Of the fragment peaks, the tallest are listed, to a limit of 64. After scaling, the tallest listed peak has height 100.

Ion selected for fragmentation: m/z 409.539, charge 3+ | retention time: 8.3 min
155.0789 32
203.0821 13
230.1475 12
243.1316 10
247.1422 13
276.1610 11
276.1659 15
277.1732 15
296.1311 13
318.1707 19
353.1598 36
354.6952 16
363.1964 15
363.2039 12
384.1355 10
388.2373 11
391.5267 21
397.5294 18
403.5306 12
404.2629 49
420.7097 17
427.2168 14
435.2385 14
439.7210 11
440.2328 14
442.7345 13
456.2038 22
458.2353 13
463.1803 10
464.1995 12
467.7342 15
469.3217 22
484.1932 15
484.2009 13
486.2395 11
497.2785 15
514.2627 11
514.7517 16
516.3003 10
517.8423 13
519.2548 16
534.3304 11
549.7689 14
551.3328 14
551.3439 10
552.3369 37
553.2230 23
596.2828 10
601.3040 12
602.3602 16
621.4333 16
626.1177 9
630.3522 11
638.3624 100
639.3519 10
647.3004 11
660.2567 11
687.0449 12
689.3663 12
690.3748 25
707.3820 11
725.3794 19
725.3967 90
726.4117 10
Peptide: QAGGGMSSFKTR - confident
Mods: none
Elemental formula: C50H83N17O17S
Monoisotopic mass: 1225.5874 Da
Explained intensity: 34%
Cleavages seen: 7 of 11
Protein: Seminal vesicle secretory protein 5 (Svs5, P30933)
Protein positions: 104-115
Neutral mass: 1225.595 Da
Annotated peaks: 276.17: y2 +TR, 404.26: y3 +K, 551.33: y4 +F, 638.36: y5 +S, 725.40: y6 +S, 363.20: y6(2+), 514.26: y10(2+), 549.77: y11(2+) +A, 707.38: y6-H2O, 296.13: b4-H2O, 353.16: b5-H2O, 484.20: b6-H2O, 403.53: parent-H2O(3+)

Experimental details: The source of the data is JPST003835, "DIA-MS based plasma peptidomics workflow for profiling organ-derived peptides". The origin of the sample is Mus musculus. Sample conditions: material: muscle; extract: endogenous peptide extract. Prep note: protease digestion skipped. Instrument for these spectra: timsTOF HT.